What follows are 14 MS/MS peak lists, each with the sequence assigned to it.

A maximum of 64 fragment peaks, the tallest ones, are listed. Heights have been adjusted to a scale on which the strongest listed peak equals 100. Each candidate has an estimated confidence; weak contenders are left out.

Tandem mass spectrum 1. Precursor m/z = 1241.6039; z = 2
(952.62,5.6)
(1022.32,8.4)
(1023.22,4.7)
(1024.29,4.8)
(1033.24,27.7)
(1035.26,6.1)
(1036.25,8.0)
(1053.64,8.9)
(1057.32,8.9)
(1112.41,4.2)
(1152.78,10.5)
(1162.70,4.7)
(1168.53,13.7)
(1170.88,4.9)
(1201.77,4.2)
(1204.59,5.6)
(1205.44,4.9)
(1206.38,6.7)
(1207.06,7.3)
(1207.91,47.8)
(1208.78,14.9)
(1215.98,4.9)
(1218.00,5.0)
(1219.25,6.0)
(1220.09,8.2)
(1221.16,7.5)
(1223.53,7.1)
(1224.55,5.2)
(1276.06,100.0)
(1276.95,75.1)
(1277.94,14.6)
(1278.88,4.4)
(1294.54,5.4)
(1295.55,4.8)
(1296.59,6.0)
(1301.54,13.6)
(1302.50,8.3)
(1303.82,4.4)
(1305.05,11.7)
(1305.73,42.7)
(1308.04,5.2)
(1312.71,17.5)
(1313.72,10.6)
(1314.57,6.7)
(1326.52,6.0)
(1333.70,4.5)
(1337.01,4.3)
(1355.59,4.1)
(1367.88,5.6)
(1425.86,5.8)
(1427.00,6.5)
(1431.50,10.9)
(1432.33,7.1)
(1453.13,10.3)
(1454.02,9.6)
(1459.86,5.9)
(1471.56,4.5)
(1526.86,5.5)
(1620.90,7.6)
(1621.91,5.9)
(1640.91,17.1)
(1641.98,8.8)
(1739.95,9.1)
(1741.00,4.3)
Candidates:
1. GC(+57.02)TVPDIVNTIC(+57.02)VTSIQAMQFK [0.90]
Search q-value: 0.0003
Protein's organism: Chlamydomonas reinhardtii
Peak labels:
y8	952.62
y18²⁺	1033.24
y9	1053.64
y10	1152.78
y11	1312.71
y11 iso1	1313.72
y12	1425.86
y12 iso1	1427.00
y13	1526.86
y14	1640.91
y14 iso1	1641.98
y15	1739.95
y15 iso1	1741.00

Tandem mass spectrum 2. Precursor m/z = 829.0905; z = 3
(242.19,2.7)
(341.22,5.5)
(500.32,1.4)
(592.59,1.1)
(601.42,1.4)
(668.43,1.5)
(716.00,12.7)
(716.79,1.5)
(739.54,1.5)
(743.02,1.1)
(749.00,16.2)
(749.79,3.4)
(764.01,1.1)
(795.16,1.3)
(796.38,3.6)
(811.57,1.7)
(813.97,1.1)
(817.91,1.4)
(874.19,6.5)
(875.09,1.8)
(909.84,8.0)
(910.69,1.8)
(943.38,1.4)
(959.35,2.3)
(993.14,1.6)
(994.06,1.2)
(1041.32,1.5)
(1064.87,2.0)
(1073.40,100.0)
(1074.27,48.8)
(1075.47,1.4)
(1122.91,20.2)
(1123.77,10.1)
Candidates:
1. LQVPMVAGTWPAAWM(+15.99)LPTTDKR [0.90]
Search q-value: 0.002
Protein's organism: Chlamydomonas reinhardtii
Peak labels:
b2	242.19
b3	341.22
b6	668.43
y19³⁺	716.00
y20³⁺	749.00
b8	796.38
y15²⁺	874.19
y16²⁺	909.84
y19²⁺	1073.40
y20²⁺	1122.91

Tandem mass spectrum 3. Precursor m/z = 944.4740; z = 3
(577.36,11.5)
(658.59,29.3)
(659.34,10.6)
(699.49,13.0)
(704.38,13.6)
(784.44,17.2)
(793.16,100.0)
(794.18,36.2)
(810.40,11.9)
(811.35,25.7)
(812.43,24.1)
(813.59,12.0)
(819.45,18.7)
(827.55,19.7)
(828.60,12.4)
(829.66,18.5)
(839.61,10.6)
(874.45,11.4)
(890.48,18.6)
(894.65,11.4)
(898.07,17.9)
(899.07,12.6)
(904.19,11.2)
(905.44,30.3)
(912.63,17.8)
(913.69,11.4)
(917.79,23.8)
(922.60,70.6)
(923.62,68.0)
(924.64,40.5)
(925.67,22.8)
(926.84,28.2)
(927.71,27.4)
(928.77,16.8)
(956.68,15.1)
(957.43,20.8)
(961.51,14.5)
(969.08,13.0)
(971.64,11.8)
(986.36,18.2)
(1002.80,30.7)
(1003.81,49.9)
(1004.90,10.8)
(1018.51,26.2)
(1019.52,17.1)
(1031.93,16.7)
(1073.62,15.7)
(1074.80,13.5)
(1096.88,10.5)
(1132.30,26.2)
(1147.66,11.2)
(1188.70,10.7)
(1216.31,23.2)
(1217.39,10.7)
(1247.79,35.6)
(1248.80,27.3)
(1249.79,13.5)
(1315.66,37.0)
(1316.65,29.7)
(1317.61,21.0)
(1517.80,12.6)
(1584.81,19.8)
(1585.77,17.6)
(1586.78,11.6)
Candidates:
1. QALTGVAWLPPLPATPAEGAADEAEEAR [0.90]
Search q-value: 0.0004
Protein's organism: Chlamydomonas reinhardtii
Peak labels:
y13²⁺	658.59
y6	704.38
y16²⁺	793.16
b8-NH3	810.40
y7	819.45
b8	827.55
b8 iso1	828.60
y8	890.48
y18²⁺	898.07
a9	912.63
b9-H2O	922.60
y9	961.51
b20²⁺	971.64
y20²⁺	1002.80
y10	1018.51
y10 iso1	1019.52
y11	1147.66
b12	1247.79
b12 iso1	1248.80
y13	1315.66
y16	1584.81
y16 iso1	1585.77

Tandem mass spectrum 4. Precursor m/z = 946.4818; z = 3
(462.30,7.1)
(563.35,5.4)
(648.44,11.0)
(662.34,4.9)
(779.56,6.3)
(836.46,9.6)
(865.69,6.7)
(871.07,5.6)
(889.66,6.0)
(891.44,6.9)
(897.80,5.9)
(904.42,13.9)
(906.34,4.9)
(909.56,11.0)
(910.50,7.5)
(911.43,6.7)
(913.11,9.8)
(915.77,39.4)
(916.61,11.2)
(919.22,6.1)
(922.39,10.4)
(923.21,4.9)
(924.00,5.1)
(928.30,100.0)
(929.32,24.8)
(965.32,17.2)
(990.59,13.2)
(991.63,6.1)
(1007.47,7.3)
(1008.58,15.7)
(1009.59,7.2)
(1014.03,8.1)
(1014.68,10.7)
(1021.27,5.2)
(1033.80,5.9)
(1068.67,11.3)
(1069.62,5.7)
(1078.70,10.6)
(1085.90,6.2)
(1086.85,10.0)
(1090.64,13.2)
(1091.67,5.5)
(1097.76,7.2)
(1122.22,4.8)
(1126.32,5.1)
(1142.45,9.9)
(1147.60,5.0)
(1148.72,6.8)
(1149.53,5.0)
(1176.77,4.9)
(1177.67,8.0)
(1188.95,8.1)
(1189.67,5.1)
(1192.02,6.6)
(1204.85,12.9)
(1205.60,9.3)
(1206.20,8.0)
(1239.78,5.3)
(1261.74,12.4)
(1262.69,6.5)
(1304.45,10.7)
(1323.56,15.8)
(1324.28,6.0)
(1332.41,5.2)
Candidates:
1. TMVTVDYVVPASTLVGNPLTMWSTVR [0.90]
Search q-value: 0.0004
Protein's organism: Chlamydomonas reinhardtii
Peak labels:
y4	462.30
y5	648.44
b8-H2O	891.44
b8	909.56
b8 iso1	910.50
y17²⁺	915.77
y18²⁺	965.32
b9-H2O	990.59
b9-H2O iso1	991.63
b9	1008.58
b9 iso1	1009.59
y19²⁺	1014.68
b21-H2O²⁺	1086.85
y9	1090.64
y9 iso1	1091.67
a11	1148.72
b11	1176.77
b22²⁺	1188.95
y11	1261.74
y11 iso1	1262.69
b25²⁺	1332.41

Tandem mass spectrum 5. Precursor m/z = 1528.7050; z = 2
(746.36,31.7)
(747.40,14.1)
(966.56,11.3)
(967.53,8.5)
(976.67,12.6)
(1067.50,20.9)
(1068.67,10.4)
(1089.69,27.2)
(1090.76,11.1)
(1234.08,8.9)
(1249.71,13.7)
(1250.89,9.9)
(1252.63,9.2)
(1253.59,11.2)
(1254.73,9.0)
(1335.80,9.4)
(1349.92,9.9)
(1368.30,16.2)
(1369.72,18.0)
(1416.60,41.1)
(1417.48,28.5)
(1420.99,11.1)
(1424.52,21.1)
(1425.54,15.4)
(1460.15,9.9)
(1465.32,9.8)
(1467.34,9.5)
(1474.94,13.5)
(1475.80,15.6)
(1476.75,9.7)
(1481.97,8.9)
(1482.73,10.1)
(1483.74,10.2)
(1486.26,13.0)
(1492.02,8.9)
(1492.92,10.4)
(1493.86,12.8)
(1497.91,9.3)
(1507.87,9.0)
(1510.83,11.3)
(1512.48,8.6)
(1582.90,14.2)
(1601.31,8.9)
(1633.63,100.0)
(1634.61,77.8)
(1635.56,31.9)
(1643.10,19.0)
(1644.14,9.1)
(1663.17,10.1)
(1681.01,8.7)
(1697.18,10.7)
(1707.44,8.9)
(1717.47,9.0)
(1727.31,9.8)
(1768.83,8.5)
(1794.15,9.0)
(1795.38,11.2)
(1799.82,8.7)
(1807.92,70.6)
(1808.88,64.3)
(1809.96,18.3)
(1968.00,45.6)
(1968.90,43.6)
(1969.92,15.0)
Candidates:
1. VEYTELQILC(+57.02)PQTIDSVTGYPM(+15.99)DDPR [0.90]
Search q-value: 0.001
Peak labels:
y6	746.36
y6 iso1	747.40
y8	966.56
y8 iso1	967.53
b8	976.67
y9	1067.50
y9 iso1	1068.67
b9	1089.69
b9 iso1	1090.76
b10	1249.71
b10 iso1	1250.89
y11	1253.59
y11 iso1	1254.73
b12	1474.94
b12 iso1	1475.80
y14	1582.90
y16	1807.92
y16 iso1	1808.88
y17	1968.00
y17 iso1	1968.90

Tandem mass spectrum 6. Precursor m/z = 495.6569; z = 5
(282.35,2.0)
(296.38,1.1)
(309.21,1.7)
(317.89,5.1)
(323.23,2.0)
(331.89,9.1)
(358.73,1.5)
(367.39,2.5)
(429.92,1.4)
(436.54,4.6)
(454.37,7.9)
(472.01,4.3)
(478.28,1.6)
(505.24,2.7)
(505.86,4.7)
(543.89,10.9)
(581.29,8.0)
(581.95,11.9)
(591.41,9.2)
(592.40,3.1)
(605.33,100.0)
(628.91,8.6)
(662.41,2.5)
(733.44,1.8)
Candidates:
1. LHLNLAAIDPNLHC(+57.02)PHVGPSGGGK [0.90]
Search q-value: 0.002
Protein's organism: Chlamydomonas reinhardtii
Peak labels:
b6²⁺	331.89
b7²⁺	367.39
b4	478.28
y16³⁺	543.89
b5	591.41
b5 iso1	592.40
y18³⁺	605.33
y19³⁺	628.91
b6	662.41
b7	733.44

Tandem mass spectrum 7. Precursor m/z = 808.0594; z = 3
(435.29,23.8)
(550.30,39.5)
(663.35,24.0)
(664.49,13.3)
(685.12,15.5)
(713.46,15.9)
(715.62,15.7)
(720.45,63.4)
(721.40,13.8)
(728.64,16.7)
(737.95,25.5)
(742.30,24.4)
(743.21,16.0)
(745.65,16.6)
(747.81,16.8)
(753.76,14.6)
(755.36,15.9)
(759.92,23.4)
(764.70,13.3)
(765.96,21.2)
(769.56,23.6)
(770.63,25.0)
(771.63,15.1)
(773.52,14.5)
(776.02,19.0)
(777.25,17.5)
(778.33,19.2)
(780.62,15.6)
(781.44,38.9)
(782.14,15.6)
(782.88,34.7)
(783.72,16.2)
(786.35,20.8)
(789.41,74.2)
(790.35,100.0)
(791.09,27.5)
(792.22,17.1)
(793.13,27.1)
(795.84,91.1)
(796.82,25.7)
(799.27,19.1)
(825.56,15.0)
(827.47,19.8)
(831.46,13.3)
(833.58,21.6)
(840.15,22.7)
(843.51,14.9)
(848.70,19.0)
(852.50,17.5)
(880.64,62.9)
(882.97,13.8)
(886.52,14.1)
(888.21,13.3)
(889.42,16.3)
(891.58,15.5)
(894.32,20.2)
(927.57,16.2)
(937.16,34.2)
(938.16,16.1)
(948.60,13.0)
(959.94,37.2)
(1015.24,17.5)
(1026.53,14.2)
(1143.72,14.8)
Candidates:
1. VFFPYTMSAVM(+15.99)LADLGLDPYR [0.90]
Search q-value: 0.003
Protein's organism: Chlamydomonas reinhardtii
Peak labels:
y3	435.29
y4	550.30
y5	663.35
y5 iso1	664.49
y6	720.45
y6 iso1	721.40
b13²⁺	737.95
b6	755.36
b14²⁺	795.84
y7	833.58
b16²⁺	880.64
b7	886.52
b17²⁺	937.16
y8	948.60
y18²⁺	1015.24
b9-H2O	1026.53

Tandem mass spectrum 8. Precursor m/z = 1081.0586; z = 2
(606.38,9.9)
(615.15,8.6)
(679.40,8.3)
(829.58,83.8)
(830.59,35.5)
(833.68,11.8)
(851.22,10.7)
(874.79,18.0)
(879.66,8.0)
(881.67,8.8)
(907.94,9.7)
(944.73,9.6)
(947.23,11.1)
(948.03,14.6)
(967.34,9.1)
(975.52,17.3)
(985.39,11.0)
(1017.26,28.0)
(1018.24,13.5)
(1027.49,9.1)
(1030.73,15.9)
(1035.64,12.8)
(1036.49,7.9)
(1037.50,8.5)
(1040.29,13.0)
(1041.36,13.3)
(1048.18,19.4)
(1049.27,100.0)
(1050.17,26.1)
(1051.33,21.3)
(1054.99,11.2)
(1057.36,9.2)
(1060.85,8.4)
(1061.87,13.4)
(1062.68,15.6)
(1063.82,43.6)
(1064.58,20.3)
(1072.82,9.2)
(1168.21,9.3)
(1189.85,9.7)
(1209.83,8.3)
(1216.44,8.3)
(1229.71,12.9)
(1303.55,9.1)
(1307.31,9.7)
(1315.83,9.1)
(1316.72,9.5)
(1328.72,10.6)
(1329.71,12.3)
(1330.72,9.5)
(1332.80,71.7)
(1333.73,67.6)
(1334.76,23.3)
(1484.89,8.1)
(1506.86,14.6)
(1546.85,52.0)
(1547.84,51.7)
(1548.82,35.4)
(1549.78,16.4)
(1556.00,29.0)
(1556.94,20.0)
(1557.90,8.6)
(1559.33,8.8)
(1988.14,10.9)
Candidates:
1. ARGLAHPQLC(+57.02)LDAVQAGVER [0.90]
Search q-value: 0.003
Protein's organism: Chlamydomonas reinhardtii
Peak labels:
b6	606.38
y8	829.58
y8 iso1	830.59
b9 or y9	944.73
b12-NH3	1315.83
b12	1332.80
b12 iso1	1333.73
b14-H2O	1484.89
y14	1556.00
y14 iso1	1556.94

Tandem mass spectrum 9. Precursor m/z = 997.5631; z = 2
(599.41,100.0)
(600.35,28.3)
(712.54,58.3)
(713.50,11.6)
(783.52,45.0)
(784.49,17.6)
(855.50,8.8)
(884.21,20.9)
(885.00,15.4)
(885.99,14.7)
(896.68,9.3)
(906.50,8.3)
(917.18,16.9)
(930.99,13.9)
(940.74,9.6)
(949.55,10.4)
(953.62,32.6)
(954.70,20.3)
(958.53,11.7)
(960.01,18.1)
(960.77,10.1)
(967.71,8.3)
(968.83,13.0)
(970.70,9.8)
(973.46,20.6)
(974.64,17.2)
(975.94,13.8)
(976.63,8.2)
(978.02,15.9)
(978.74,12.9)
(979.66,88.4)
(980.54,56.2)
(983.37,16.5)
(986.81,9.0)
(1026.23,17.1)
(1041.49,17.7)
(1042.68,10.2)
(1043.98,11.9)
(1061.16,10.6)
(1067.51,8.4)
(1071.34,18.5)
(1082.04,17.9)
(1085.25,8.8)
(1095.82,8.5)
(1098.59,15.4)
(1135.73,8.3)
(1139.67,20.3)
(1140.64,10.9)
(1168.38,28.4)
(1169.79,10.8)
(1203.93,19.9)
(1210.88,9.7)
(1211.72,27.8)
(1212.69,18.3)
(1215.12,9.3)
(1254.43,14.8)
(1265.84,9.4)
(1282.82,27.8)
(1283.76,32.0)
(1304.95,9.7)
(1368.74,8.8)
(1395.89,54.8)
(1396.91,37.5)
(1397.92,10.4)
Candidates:
1. VLLELSEAWGIALPVEVR [0.90]
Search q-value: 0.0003
Protein's organism: Chlamydomonas reinhardtii
Peak labels:
y5	599.41
y5 iso1	600.35
y6	712.54
y6 iso1	713.50
y7	783.52
b7	784.49
b8	855.50
y8	896.68
y9	953.62
y9 iso1	954.70
b10	1098.59
y10	1139.67
y10 iso1	1140.64
y11	1210.88
b11	1211.72
b11 iso1	1212.69
b12	1282.82
b13	1395.89
b13 iso1	1396.91

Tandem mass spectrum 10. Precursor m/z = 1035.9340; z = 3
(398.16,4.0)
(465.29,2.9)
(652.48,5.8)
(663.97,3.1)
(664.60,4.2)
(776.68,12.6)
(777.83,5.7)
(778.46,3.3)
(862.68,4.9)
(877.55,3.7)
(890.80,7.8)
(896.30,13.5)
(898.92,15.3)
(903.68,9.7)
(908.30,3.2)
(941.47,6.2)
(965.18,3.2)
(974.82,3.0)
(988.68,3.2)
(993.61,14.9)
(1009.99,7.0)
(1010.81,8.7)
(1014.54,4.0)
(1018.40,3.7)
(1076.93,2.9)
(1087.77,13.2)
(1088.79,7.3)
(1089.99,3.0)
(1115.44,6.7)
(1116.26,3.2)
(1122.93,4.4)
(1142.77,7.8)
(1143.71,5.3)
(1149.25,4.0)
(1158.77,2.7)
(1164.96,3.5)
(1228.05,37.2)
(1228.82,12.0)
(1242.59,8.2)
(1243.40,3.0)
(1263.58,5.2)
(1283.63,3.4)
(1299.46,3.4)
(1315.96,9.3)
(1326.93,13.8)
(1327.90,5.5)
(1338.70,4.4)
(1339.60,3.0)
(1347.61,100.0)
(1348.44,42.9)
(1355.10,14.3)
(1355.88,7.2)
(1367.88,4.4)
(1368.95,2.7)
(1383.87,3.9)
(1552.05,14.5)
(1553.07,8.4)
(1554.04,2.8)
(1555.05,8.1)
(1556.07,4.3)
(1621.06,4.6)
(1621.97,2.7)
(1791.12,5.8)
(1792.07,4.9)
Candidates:
1. AAAAKPAAPKPAAAKPAAPQPAAPKPAAPKPGPK [0.90]
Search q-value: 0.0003
Protein's organism: Chlamydomonas reinhardtii
Peak labels:
b8	652.48
y14²⁺	663.97
y16²⁺	776.68
y9	862.68
b10	877.55
b20²⁺	890.80
y19²⁺	896.30
y29³⁺	898.92
b30³⁺	903.68
y11	1087.77
y24²⁺	1115.44
b25²⁺	1122.93
y12	1158.77
y26²⁺	1228.05
b28²⁺	1242.59
y27²⁺	1263.58
b15	1315.96
y14	1326.93
y14 iso1	1327.90
y29²⁺	1347.61
b30²⁺	1355.10
y16	1552.05
y16 iso1	1553.07
b18	1555.05
b18 iso1	1556.07
y19	1791.12
y19 iso1	1792.07

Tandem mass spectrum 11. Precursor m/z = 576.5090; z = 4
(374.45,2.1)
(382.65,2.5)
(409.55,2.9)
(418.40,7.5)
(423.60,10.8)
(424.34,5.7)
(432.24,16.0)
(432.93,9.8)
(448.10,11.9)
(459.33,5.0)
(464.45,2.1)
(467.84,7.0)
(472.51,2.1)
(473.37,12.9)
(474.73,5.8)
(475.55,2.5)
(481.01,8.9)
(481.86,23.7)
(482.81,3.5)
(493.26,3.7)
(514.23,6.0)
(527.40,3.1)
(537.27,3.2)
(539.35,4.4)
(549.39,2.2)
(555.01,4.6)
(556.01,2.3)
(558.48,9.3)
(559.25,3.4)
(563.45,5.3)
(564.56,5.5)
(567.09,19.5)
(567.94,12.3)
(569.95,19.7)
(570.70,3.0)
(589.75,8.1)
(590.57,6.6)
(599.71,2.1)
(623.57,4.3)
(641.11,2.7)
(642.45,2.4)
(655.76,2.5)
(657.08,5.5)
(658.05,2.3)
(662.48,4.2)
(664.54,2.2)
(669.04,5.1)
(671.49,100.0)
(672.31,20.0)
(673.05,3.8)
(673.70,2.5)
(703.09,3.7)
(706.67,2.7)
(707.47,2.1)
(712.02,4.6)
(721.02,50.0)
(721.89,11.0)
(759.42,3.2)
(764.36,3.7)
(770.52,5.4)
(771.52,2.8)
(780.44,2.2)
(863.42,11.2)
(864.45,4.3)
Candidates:
1. FREC(+57.02)GNVVYTNVMRDDDGR [0.90]
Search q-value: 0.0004
Protein's organism: Chlamydomonas reinhardtii
Peak labels:
b7²⁺	432.24
y11³⁺	448.10
y12³⁺	481.01
b8²⁺	481.86
y10²⁺	589.75
y11²⁺	671.49
y12²⁺	721.02
b6	764.36
b7	863.42

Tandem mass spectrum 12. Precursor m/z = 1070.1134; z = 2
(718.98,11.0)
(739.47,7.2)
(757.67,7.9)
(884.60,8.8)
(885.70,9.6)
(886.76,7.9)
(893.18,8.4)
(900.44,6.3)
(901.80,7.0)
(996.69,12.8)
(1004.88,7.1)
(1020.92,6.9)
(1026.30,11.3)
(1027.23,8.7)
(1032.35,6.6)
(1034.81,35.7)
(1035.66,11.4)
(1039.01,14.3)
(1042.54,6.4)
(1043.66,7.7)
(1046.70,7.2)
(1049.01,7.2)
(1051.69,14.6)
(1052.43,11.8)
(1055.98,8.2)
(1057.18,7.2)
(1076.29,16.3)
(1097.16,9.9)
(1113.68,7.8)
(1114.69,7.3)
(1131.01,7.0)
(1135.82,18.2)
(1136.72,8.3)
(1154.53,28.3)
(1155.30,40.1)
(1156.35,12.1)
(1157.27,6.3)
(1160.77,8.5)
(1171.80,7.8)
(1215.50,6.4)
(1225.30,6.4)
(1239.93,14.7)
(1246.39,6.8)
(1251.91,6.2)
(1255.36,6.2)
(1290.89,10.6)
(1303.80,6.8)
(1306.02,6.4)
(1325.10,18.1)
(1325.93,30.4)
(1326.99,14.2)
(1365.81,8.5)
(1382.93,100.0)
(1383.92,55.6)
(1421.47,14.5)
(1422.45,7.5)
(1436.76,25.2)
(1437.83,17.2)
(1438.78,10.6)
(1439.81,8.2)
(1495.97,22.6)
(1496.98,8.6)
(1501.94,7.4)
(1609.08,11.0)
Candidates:
1. VSGTSVLLPNGMVLLINGAKR [0.90]
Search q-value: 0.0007
Peak labels:
b8-H2O	739.47
b8	757.67
y8	884.60
y20²⁺	1020.92
y11	1171.80
y13-NH3	1365.81
y13	1382.93
y13 iso1	1383.92
y14	1495.97
y14 iso1	1496.98
y15	1609.08

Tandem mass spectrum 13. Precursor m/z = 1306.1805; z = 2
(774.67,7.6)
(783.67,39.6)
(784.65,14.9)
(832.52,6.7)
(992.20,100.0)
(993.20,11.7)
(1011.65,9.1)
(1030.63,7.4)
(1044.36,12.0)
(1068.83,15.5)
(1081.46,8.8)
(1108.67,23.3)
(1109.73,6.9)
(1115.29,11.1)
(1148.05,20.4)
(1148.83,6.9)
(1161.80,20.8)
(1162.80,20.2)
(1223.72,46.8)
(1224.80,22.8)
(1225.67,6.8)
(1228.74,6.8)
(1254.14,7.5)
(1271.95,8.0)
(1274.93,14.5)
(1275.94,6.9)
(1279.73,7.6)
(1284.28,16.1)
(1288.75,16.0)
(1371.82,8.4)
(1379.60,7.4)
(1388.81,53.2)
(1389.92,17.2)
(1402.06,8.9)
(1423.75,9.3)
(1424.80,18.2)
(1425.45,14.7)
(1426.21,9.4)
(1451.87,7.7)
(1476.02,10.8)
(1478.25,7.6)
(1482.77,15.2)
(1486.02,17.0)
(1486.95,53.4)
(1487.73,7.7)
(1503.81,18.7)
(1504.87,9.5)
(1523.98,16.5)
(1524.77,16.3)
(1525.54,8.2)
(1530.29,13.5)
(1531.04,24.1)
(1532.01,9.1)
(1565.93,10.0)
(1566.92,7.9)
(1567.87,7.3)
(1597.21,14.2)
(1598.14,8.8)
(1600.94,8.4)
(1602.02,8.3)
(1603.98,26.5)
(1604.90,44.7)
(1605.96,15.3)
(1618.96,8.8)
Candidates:
1. GLVIPAQGTRDDNMIVVNVGAQSTR [0.90]
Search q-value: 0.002
Peak labels:
y8	832.52
y10	1030.63
b11	1108.67
b11 iso1	1109.73
y21²⁺	1115.29
b12	1223.72
b12 iso1	1224.80
y12	1274.93
y12 iso1	1275.94
y13-NH3	1371.82
y13	1388.81
y13 iso1	1389.92
b14-NH3	1451.87
y14	1503.81
y14 iso1	1504.87
y15	1618.96

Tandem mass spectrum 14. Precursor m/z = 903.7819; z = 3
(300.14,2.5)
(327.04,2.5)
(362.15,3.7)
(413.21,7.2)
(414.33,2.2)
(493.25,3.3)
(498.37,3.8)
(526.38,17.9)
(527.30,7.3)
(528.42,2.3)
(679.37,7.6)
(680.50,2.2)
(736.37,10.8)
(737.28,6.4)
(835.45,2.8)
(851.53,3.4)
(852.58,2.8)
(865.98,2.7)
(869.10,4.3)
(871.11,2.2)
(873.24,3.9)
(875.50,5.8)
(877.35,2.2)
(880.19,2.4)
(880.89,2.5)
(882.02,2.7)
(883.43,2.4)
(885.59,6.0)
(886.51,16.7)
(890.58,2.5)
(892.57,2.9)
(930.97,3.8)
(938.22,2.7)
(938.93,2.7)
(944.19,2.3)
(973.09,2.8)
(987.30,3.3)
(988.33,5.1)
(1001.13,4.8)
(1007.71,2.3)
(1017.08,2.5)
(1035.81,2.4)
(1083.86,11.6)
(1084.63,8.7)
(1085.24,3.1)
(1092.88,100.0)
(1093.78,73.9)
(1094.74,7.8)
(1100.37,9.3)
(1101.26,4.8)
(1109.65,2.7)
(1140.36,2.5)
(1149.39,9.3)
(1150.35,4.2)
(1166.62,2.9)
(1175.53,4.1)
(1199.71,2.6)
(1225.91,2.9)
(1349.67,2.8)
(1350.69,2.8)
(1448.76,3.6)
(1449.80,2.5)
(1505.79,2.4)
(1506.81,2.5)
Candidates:
1. GLELIPSENFVSASVMEAVGSVMTNK [0.90]
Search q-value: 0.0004
Protein's organism: Chlamydomonas reinhardtii
Peak labels:
b3	300.14
y3	362.15
b4	413.21
b4 iso1	414.33
y4	493.25
a5	498.37
b5	526.38
b5 iso1	527.30
y7	736.37
y7 iso1	737.28
y8	835.45
y21-H2O²⁺ or y21-NH3²⁺	1083.86
y21²⁺	1092.88
b22-H2O²⁺ or b10	1100.37
y22²⁺	1149.39
y11	1166.62
b11	1199.71

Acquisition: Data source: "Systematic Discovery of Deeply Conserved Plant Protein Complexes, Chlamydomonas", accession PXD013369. Sample: Chlamydomonas reinhardtii. The protease used was trypsin. Fragments were measured at unit resolution, so match them within 0.5 m/z.